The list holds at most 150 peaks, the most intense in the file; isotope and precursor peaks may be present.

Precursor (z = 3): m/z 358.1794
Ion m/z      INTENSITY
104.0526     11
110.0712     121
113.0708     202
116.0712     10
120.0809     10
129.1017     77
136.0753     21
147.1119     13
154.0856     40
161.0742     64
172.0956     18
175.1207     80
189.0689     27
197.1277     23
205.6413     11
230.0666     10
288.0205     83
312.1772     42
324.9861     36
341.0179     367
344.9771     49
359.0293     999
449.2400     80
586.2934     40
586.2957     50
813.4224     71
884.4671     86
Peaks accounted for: 104.0526 = immonium M; 110.0712 = immonium H; 161.0742 = a2; 175.1207 = y1; 189.0689 = b2; 312.1772 = y2; 449.2400 = y3; 586.2957 = y4; 813.4224 = y7; 884.4671 = y8
Peptide candidates:
- GMAGGLHHHR [0.99]
PTMs: none; Explained intensity: 24%; Cleavages seen: 6 of 9

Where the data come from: Cleaved with trypsin.